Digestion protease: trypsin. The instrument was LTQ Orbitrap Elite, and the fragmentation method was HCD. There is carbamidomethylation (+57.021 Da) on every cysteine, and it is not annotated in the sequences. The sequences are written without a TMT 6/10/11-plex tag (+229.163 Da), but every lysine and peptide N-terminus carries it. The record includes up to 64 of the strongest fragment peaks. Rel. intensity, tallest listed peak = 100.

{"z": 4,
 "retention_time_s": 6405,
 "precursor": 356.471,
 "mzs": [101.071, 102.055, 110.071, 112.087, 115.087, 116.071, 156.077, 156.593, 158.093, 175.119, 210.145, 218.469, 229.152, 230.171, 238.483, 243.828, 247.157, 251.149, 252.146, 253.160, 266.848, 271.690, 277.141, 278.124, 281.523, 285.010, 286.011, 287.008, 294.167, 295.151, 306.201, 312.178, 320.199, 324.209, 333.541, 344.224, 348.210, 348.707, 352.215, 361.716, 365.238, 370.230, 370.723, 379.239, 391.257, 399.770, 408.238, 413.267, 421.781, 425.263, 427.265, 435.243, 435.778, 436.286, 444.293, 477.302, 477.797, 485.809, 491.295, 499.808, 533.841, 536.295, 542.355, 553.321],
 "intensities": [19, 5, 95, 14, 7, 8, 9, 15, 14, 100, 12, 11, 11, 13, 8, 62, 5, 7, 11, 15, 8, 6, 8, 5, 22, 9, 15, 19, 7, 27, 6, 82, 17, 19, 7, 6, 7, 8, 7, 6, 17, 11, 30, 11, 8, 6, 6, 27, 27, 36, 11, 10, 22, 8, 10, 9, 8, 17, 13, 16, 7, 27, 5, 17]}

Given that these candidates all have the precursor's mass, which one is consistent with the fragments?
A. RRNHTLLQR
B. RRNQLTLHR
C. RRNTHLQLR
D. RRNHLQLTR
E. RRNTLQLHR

Answer: E
Matched b and y ions stand at 2 for A, 8 for B, 4 for C, 2 for D and 11 for E.

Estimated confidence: 99%
Labelled peaks: 175.119 y1; 312.178 y2; 156.593 y2(2+); 425.263 y3; 553.321 y4; 271.690 b2(2+); 379.239 b4(2+); 253.160 b4(3+); 435.778 b5(2+); 499.808 b6(2+); 333.541 b6(3+); 158.093 y1-NH3; 294.167 y2-H2O; 295.151 y2-NH3; 408.238 y3-NH3; 536.295 y4-NH3; 320.199 b3-NH3(2+); 370.230 b4-H2O(2+); 370.723 b4-NH3(2+); 427.265 b5-NH3(2+); 491.295 b6-NH3(2+); 352.215 prec-NH3(4+); 251.149 int. LH; 101.071 imm. Q; 110.071 imm. H; 112.087 imm. R-NH3; 230.171 intact tag